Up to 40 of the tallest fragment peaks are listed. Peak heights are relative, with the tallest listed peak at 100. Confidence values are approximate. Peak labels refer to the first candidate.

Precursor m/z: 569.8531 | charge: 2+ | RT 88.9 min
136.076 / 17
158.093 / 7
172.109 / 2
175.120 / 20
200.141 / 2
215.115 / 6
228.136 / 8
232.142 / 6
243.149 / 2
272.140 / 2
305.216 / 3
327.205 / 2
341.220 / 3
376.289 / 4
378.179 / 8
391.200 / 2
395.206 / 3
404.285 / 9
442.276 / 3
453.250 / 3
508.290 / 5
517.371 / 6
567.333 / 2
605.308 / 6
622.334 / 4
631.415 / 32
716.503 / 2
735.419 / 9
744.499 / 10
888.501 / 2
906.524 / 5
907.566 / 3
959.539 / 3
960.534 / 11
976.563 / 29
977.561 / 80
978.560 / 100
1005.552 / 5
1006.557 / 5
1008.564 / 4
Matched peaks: y(1) +R at 175.12, y(2) +G at 232.14, y(3) +Y at 395.21, y(4) +I at 508.29, y(5) +N at 622.33, y(6) +L at 735.42, b(1) +[+304.2071]-V at 404.29, b(2) +L at 517.37, b(3) +N at 631.42, b(4) +I at 744.50, b(5) +Y at 907.57, y(1)-NH3 at 158.09, y(2)-NH3 at 215.12, y(3)-NH3 at 378.18, y(5)-NH3 at 605.31, a(1) at 376.29, a(4) at 716.50, LNI internal at 341.22, NIY internal at 391.20, Imm-Y at 136.08, cleaved tag at 305.22
Best hit: [+304.2071]-VLNIYGR [0.99]
Modified residues: a TMTpro tag on the N-terminus
Mass error: +7.5 ppm
Share of listed intensity explained: 38%
Cleavages seen: 6 of 6
Source protein: Unconventional myosin-Id (Myo1d, Q5SYD0)
Residues: 54-60
Species: Mus musculus
Measured neutral mass: 1137.692 Da

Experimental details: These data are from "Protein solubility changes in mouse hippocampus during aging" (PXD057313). Taxonomy: Mus musculus. The sample: run type: fraction series; material: hippocampus; fraction: 15. The digestion used trypsin. Fragmentation was carried out by HCD, with Orbitrap Exploris 480 as the instrument.